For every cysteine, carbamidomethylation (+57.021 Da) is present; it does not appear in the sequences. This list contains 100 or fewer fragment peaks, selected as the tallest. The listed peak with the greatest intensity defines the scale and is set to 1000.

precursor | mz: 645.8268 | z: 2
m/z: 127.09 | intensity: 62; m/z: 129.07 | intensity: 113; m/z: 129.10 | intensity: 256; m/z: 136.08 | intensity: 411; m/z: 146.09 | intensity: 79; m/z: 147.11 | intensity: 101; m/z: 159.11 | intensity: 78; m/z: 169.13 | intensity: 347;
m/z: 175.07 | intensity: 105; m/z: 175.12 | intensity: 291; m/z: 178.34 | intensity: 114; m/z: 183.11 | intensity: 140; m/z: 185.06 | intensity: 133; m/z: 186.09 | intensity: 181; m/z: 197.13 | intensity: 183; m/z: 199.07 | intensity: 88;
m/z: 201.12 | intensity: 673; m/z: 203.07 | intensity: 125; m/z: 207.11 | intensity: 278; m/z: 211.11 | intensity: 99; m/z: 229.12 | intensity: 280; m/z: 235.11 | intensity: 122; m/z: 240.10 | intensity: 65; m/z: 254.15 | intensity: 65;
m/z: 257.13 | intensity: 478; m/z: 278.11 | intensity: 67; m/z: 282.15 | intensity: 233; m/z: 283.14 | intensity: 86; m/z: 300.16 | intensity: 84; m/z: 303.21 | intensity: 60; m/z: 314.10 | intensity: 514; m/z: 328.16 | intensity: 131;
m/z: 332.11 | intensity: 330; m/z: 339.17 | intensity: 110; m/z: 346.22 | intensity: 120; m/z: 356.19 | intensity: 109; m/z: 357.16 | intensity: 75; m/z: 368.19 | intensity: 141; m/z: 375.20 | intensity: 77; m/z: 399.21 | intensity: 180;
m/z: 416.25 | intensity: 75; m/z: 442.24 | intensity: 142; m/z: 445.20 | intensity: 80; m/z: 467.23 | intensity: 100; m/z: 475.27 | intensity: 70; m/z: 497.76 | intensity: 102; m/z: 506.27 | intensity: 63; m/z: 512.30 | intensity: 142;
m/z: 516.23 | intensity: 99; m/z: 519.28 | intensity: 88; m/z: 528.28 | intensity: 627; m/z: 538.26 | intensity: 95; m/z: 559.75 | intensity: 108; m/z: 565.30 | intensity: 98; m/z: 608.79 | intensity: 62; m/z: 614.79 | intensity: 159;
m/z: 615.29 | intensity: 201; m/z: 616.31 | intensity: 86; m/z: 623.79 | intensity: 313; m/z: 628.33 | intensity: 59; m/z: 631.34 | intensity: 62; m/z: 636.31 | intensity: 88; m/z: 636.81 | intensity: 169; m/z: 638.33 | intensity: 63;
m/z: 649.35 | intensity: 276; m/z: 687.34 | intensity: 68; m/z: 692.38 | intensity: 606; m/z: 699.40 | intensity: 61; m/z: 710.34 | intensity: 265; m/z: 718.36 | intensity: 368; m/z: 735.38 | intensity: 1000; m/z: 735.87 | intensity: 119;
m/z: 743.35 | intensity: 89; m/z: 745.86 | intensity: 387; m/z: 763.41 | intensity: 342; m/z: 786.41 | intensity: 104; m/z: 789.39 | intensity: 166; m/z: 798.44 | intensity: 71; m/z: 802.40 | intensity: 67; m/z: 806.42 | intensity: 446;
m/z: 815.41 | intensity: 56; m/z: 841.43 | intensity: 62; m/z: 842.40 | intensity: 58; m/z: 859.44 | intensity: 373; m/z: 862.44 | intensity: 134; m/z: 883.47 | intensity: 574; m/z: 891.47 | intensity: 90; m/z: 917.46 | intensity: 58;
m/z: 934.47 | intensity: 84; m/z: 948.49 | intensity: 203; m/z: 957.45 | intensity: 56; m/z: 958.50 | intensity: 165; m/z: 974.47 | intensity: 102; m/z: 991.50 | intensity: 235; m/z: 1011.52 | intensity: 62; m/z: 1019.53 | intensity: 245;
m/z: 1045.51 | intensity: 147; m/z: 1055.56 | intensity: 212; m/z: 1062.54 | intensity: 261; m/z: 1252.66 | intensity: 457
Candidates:
1. EVAGQAPYEK(carb)R (highly likely, 90%)
Modified residues: carbamylation on K10; Formula: C55H87N17O19; Mass error: +2.0 ppm; Intensity explained: 35%; Bonds covered: 9 of 10; Observed mass: 1289.639 Da; Order taken from the database: E1-V2
Fragment assignments: 735.38: y5; 201.12: a2; 257.13: internal-AGQ; 806.42: y6; 136.08: imm Y; 718.36: y5-NH3; 175.12: y1; 229.12: b2; 1062.54: y9; 991.50: y8; 282.15: b3-H2O; 789.39: y6-NH3; 1045.51: y9-NH3; 368.19: y5^2; 328.16: internal-AGQA; 346.22: y2; 339.17: b4-H2O; 356.19: internal-VAGQ; 974.47: y8-NH3; 467.23: b5-H2O; 211.11: b2-H2O; 538.26: b6-H2O; 300.16: b3; 934.47: y7; 475.27: y3; 638.33: y4; 917.46: y7-NH3

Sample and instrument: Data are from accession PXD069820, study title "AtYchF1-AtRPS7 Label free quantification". Species sampled: Arabidopsis thaliana. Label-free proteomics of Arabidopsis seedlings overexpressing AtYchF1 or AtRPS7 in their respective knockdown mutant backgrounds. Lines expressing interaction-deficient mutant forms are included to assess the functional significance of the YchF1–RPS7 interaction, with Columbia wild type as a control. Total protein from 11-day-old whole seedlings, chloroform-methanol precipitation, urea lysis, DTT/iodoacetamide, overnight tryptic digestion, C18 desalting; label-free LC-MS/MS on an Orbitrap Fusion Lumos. The sample: material: whole seedlings; time: 11 days old. The digestion used trypsin. For these measurements the instrument was Orbitrap Fusion Lumos and fragmentation was done by HCD.